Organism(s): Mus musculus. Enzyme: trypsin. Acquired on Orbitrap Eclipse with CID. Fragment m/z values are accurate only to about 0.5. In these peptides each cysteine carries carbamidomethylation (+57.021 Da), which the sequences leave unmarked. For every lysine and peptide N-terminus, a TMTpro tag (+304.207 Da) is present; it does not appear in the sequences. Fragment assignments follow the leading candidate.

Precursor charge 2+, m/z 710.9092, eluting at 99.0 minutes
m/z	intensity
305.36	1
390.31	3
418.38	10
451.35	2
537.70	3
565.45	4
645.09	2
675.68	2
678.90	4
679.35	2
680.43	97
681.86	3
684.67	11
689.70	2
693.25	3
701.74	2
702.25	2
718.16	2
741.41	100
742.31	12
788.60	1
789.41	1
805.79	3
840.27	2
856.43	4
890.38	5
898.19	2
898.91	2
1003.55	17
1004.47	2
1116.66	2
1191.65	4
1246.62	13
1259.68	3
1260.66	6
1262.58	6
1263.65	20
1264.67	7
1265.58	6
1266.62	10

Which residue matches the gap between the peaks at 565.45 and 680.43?
The gap equals 114.98 and corresponds to aspartate (D), which has a residue mass of 115.03.

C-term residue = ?
Arginine, symbol R.

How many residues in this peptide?
The peptide is 9 residues long.

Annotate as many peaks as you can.
741.41  y6
856.43  y7 +D
418.38  b1 +L
565.45  b2 +F
680.43  b3 +D
890.38  b5 +PI
1246.62  b8 +IQD
390.31  a1
1003.55  y8 or b6
742.31  y6 iso1

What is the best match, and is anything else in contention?
LFDPIIQDR
Reliability: confident, 99%

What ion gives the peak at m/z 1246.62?
m/z 1246.62 is assigned as b8, that is, the first 8 residues (LFDPIIQD), charge 1+.